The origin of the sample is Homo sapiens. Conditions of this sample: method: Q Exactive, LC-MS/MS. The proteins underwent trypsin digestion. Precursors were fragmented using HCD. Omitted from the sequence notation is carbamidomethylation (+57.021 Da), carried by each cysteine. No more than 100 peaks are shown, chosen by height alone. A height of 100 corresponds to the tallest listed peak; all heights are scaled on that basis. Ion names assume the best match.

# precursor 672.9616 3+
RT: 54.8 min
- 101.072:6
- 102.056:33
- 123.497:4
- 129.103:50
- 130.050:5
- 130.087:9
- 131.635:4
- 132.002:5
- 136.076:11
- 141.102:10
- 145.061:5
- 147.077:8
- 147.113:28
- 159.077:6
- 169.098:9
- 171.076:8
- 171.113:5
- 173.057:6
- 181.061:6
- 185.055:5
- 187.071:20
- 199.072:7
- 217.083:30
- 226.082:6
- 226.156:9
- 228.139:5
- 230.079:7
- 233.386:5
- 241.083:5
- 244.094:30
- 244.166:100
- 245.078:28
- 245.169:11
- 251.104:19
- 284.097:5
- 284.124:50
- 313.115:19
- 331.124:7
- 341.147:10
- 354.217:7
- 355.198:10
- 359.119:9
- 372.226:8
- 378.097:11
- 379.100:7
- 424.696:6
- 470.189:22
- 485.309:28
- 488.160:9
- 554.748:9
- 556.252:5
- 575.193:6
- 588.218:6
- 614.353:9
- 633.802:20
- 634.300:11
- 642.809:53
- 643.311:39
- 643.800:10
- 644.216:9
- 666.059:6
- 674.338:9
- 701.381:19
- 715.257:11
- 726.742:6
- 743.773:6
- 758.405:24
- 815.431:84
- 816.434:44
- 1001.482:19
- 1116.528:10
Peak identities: y1 +K (147.113); y2 +P (244.166); y3 +Q (372.226); y4 +L (485.309); y5 +E (614.353); y6 +S (701.381); y7 +G (758.405); y8 +G (815.431); y10 +GE (1001.482); y11 +D (1116.528); y13 2+ +PA (642.809); b2 +DE (245.078); b3 +N (359.119); b4 +E (488.160); b5 +S (575.193); y1-H2O (129.103); y1-NH3 (130.087); y2-H2O (226.156); y3-H2O (354.217); y3-NH3 (355.198); y13-H2O 2+ (633.802); b6-H2O (644.216); b7-H2O (715.257); a2 (217.083); a3 (331.124); int AP-CO (141.102); int GS (145.061); int SA (159.077); int AP (169.098); int DG (173.057); int AD (187.071); int EN-H2O (226.082); int EN (244.094); int PAD (284.124); int PADG (341.147); int PADGE (470.189); Imm-Q (101.072); Imm-E (102.056); y2 M+1 (245.169); y13-H2O 2+ M+1 (634.300); y13 2+ M+1 (643.311); y8 M+1 (816.434)
Candidates, best first:
- DENESSAPADGEGGSELQPK - 99%
Calculated mass: 2015.8556 Da
Error: +3.7 ppm
Cleavages seen: 15 of 19
Protein: Telomeric repeat-binding factor 2 (TERF2, Q15554)
Protein's organism: Homo sapiens
Precursor neutral mass: 2015.863 Da
Residues whose order the peaks leave open: D1-E2, S6-A7, P8-A9, G11-E12